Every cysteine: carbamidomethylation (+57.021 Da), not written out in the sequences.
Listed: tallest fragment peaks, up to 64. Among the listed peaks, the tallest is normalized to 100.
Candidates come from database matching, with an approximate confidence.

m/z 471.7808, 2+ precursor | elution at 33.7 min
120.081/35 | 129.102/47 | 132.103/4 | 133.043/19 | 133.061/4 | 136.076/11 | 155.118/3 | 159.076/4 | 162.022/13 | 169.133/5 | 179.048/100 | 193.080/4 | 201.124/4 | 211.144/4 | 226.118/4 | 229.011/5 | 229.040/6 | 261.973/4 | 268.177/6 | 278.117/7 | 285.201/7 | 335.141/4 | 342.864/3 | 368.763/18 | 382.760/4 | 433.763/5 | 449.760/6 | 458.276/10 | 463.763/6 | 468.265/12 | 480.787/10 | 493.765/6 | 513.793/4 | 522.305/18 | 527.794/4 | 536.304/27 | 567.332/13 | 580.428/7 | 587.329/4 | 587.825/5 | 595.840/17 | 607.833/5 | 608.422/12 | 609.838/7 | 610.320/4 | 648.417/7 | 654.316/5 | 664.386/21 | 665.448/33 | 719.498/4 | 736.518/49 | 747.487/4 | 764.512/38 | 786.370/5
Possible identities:
  KRPLLGVC (firm)
Modifications: only the fixed ones | Chemical formula: C41H75N13O10S | Calculated monoisotopic mass: 941.5481 Da | Error: -1.1 ppm | Share of listed intensity explained: 44% | Cleavages seen: 4 of 7 | From protein: BCAS3 microtubule associated cell migration factor (BCAS3, Q9H6U6) | Residues: 145-152 | Protein's organism: Homo sapiens | Order taken from the database: K1-R2, P3-L5
Fragment ions: 133.043 imm C(cam); 179.048 y_1; 268.177 b_2-NH3; 278.117 y_2; 285.201 b_2; 335.141 y_3; 382.760 b_7^2+; 580.428 a_5; 608.422 b_5; 648.417 b_6-NH3; 665.448 b_6; 736.518 a_7; 747.487 b_7-NH3; 764.512 b_7

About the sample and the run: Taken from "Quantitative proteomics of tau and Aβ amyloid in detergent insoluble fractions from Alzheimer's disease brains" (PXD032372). The sample comes from Homo sapiens. Experimental condition: material: frontal cortex; clinical group: Alzheimer's disease. Enzyme used for proteolysis: Lys-N. Setup: Orbitrap Eclipse, HCD.